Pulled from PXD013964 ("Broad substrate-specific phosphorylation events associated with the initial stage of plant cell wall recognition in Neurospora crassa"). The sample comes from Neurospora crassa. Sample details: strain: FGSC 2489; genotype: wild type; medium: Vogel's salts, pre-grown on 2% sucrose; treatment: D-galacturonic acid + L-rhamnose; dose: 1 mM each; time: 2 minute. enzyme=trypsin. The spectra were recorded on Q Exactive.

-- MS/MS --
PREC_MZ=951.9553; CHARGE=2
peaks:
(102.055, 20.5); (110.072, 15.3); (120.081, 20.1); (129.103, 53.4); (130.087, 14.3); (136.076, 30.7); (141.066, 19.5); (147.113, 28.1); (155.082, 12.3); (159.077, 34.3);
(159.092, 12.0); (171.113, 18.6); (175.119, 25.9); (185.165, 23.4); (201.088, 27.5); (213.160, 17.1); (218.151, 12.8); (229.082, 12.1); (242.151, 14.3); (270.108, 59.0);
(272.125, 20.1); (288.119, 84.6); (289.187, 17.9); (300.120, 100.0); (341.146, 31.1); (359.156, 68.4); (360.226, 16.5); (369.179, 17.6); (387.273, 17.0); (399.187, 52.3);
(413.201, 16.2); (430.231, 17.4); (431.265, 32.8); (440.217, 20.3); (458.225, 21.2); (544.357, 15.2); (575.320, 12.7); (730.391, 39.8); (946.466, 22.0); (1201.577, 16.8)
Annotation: 147.113 y_1 | 218.151 y_2 | 289.187 y_3 | 360.226 y_4 | 431.265 y_5 | 1201.577 y_11 | 159.077 b_2 | 288.119 b_3 | 359.156 b_4 | 458.225 b_5 | 129.103 y_1-H2O | 130.087 y_1-NH3 | 141.066 b_2-H2O | 270.108 b_3-H2O | 341.146 b_4-H2O | 440.217 b_5-H2O | 430.231 a_5 | 171.113 internal AV | 185.165 internal VL-CO | 201.088 internal EA | 213.160 internal VL | 102.055 Imm-E | 136.076 Imm-Y
Sequences that fit: {"ASEAVLMSDEYYIAAAAK": "90%"}
Modified residues: none | Molecular formula: C84H131N19O29S | Theoretical neutral mass: 1901.9081 Da | Mass error: -6.3 ppm | Bonds covered: 10 of 17 | Organism: Neurospora crassa | Precursor neutral mass: 1901.896 Da